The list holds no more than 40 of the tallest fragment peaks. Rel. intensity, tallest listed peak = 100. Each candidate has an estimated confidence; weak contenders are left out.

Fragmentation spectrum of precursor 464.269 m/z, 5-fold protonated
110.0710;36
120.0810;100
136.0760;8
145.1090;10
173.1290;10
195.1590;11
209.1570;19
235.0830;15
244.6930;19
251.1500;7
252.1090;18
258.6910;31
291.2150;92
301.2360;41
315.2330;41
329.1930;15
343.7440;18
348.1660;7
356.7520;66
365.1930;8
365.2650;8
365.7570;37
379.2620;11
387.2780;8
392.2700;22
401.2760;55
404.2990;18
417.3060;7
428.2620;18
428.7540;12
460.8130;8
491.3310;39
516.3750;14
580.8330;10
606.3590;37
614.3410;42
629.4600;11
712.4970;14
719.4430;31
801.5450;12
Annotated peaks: y(1) +K(itraq4) 291.2150, y(2) +L 404.2990, y(3) +S 491.3310, y(4) +D 606.3590, y(5) +L 719.4430, y(6)++ +H 428.7540, b(1) +(itraq4)-K(itraq4) 417.3060, b(1)++ 209.1570, b(2) +V 516.3750, b(2)++ 258.6910, b(3) +I 629.4600, b(3)++ 315.2330, b(4)++ +T 365.7570, b(5) +A 801.5450, b(5)++ 401.2760, b(4)-H2O 712.4970, b(4)-H2O++ 356.7520, b(5)-H2O++ 392.2700, b(8)-NH3++ 580.8330, internal HL 251.1500, internal NH 252.1090, internal LNH 365.1930, immonium H 110.0710, immonium F 120.0810, intact tag 145.1090
Assignment: (itraq4)-K(itraq4)VITAFNDGLNHLDSLK(itraq4) - 99%
Mods: an iTRAQ 4-plex tag on the N-terminus, an iTRAQ 4-plex tag on K1 and an iTRAQ 4-plex tag on K17; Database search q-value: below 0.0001; Measured neutral mass: 2316.309 Da

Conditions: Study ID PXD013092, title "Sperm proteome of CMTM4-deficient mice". This sample is of Mus musculus origin. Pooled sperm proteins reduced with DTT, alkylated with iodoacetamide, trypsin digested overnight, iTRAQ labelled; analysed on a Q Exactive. Cleaved with trypsin. Acquisition instrument: Q Exactive.